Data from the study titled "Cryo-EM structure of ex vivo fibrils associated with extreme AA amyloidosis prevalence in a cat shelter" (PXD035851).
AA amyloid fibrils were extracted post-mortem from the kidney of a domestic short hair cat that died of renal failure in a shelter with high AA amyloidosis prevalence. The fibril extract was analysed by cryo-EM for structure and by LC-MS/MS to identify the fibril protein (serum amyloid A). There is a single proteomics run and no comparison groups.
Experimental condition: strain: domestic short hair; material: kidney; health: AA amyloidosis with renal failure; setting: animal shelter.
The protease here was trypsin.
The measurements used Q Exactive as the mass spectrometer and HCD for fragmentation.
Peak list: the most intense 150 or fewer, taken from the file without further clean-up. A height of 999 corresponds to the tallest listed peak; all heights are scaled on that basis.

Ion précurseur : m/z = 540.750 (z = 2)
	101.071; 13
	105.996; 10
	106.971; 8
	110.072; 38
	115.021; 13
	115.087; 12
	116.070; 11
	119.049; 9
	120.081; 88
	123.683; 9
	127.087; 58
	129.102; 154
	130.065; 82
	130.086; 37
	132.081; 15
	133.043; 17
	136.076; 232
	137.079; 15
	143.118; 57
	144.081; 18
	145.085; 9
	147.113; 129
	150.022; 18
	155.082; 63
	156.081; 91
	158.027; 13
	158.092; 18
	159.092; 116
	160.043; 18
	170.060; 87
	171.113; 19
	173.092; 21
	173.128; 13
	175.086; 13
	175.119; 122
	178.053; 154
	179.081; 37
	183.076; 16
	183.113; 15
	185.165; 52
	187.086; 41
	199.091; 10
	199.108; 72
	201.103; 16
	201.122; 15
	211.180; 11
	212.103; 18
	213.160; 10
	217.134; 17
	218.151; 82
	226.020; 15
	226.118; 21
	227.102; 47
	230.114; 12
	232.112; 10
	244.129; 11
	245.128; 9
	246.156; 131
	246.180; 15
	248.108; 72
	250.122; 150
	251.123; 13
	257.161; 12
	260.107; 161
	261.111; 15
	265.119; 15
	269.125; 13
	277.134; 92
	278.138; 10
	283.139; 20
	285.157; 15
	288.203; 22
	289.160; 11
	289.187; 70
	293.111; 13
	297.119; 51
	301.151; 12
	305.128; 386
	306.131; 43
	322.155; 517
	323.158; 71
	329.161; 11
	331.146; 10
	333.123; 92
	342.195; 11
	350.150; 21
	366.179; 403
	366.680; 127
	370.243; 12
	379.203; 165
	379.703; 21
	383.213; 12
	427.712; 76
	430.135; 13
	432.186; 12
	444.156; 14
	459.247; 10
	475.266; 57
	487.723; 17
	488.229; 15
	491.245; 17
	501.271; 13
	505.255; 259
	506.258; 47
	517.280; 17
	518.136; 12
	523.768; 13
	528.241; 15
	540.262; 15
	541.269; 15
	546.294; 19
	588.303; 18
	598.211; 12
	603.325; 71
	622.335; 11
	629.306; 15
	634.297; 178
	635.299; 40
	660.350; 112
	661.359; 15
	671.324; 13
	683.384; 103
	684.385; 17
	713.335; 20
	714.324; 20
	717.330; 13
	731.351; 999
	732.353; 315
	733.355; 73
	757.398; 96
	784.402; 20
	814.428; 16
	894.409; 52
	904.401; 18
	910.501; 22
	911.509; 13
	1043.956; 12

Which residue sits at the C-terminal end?
R (arginine).

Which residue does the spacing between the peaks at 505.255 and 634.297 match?
The spacing of 129.042 matches glutamate (E), whose residue mass is 129.043.

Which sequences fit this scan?
WYPEGC[+57.0215]LR
Estimated probability: 99%

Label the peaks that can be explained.
175.119 -> y1 +R | 288.203 -> y2 +L | 505.255 -> y4 +GC[+57.0215] | 634.297 -> y5 +E | 731.351 -> y6 +P | 366.179 -> y6^2+ | 894.409 -> y7 +Y | 350.150 -> b2 +WY | 158.092 -> y1-NH3 | 713.335 -> y6-H2O | 714.324 -> y6-NH3 | 322.155 -> a2 | 199.108 -> int(PE-CO) | 227.102 -> int(PE) | 331.146 -> int(GC[+57.0215]L) | 444.156 -> int(PEGC[+57.0215]) | 133.043 -> immonium C(cam) | 136.076 -> immonium Y | 159.092 -> immonium W | 137.079 -> immonium Y isotope | 323.158 -> a2 isotope | 366.680 -> y6^2+ isotope | 506.258 -> y4 isotope | 635.299 -> y5 isotope | 732.353 -> y6 isotope | 733.355 -> y6 2nd isotope

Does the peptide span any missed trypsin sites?
The peptide contains none.

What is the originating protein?
SMB domain-containing protein (TINAG, A0ABI7X2L2), residues 112 to 119.